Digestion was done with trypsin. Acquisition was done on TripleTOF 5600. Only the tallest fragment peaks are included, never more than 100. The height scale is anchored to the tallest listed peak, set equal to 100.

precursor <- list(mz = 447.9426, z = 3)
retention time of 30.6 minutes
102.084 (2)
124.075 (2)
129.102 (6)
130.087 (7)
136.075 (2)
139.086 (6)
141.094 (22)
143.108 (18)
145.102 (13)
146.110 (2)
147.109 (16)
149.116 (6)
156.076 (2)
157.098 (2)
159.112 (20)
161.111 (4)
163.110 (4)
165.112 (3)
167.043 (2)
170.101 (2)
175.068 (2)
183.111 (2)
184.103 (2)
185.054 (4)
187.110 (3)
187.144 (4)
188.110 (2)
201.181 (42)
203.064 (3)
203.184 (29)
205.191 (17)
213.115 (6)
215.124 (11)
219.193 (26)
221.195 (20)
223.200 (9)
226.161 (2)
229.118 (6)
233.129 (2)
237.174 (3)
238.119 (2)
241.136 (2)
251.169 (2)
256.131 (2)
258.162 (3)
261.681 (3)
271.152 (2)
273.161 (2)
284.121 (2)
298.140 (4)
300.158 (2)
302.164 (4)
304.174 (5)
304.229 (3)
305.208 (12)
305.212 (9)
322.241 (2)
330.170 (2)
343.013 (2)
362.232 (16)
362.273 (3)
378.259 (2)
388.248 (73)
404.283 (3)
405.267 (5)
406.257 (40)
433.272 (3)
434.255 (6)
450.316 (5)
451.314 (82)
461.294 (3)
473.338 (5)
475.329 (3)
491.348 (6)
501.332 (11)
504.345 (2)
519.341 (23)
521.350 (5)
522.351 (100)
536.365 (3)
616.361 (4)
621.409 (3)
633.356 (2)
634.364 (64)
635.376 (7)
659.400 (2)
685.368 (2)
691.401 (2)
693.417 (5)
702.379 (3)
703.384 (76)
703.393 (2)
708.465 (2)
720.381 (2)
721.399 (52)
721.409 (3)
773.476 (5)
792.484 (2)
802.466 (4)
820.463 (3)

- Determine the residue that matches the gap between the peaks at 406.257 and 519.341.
  Observed 113.084, residue mass 113.084, matched to leucine or isoleucine (L/I).

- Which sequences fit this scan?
  (+304.21)-TLDSVAK(+304.21) - 98%

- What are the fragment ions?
  - y1, 451.314
- y1²⁺, 226.161
- y2, 522.351
- y2²⁺, 261.681
- b1, 406.257
- b2, 519.341
- b3, 634.364
- b4, 721.399
- b5, 820.463
- b2-H2O, 501.332
- b3-H2O, 616.361
- b4-H2O, 703.393
- a1, 378.259
- a2, 491.348
- tag ion, 305.212

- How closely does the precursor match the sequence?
  Theory gives m/z 447.9448; the error is then -4.9 ppm.

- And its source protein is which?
  Prelamin-A/C (LMNA, P02545), residues 91 to 97.

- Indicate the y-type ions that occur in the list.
  y1 and y2.

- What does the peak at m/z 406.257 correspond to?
  You are looking at b1 at m/z 406.257, which corresponds to the first residue (T), charge 1+.